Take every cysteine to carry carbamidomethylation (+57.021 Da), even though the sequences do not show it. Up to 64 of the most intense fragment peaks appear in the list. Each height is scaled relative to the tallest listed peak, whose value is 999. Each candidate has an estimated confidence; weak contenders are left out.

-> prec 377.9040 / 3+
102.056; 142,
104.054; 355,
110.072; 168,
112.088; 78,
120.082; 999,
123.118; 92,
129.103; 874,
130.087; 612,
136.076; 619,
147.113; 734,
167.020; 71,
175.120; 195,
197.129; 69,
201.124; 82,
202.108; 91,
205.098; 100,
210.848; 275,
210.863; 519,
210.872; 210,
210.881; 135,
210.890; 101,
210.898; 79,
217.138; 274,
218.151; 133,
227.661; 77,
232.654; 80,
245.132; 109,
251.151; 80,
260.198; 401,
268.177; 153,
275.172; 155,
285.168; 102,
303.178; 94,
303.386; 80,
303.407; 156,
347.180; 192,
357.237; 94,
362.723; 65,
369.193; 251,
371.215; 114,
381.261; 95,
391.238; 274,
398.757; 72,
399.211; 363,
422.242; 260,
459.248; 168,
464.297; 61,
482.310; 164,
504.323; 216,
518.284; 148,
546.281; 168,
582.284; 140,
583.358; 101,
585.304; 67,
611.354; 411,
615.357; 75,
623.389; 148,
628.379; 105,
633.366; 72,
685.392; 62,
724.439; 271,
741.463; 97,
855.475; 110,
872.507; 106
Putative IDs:
#1 KRLTELMLK: confident
Modifications: none; Monoisotopic mass: 1130.6846 Da; Precursor mass error: +5.0 ppm; Share of listed intensity explained: 42%; Bonds covered: 5 of 8; Source protein: NADPH:adrenodoxin oxidoreductase, mitochondrial (dare, Q9V3T9); Residues: 266-274; Measured neutral mass: 1130.690 Da; Order not fixed by the main ion series: K1-T4
Fragment matches: imm E at 102.06; imm M at 104.05; imm R-NH3 at 112.09; y(1)-H2O at 129.10; y(1)-NH3 at 130.09; y(1) at 147.11; y(2) at 260.20; b(2)-NH3 at 268.18; b(6)-NH3(2+) at 362.72; b(3)-NH3 at 381.26; y(3) at 391.24; b(4)-NH3 at 482.31; y(4) at 504.32; b(5)-NH3 at 611.35; y(5)-H2O at 615.36; b(5) at 628.38; y(5) at 633.37; b(6)-NH3 at 724.44; b(6) at 741.46; b(7)-NH3 at 855.48; b(7) at 872.51
Probably co-isolated: RQNFYFGAK (3+), giving y(2) at 218.15; y(3) at 275.17; b(2) at 285.17; b(3) at 399.21; y(4) at 422.24; b(4) at 546.28; y(5) at 585.30

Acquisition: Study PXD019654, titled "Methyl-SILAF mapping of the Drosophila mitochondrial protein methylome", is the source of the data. The analysed material came from Drosophila melanogaster. Peptides were generated by digestion with trypsin. These are HCD spectra.